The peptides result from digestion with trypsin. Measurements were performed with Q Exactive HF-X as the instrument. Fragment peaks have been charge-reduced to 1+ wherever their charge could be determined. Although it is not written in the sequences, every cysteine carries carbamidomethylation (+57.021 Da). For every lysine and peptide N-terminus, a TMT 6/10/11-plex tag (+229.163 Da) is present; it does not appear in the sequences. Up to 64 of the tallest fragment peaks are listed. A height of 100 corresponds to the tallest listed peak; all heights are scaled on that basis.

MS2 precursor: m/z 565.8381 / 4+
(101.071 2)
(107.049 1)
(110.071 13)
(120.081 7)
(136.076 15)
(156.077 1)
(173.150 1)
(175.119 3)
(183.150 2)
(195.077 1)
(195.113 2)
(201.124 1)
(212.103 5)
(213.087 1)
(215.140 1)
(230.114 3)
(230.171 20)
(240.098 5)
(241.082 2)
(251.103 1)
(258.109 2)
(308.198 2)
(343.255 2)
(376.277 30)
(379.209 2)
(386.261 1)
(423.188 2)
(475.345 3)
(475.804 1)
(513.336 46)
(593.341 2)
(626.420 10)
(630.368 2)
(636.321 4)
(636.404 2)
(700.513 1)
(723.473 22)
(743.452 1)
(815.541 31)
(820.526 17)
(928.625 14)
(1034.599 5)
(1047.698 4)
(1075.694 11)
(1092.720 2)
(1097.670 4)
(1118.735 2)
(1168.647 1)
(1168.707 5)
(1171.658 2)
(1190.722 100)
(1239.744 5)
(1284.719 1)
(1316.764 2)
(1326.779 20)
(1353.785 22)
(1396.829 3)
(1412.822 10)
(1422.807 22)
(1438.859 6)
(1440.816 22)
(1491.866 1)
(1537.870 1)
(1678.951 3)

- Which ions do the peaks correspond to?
  * 376.277 = y1
* 513.336 = y2
* 626.420 = y3
* 723.473 = y4
* 820.526 = y5
* 343.255 = b1
* 700.513 = b2
* 815.541 = b3
* 928.625 = b4
* 1075.694 = b5
* 1190.722 = b6
* 1353.785 = b7
* 1440.816 = b8
* 1537.870 = b9
* 1422.807 = b8-H2O
* 1047.698 = a5
* 1412.822 = a8
* 195.113 = internal PP
* 251.103 = internal YS
* 308.198 = internal PPL
* 110.071 = imm H
* 120.081 = imm F
* 136.076 = imm Y
* 230.171 = cleaved tag

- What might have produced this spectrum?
  LKDLFDYSPPLHK, 0.99

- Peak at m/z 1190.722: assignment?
  Assignment for m/z 1190.722: b6, i.e. the first 6 residues (LKDLFD), charge 1+.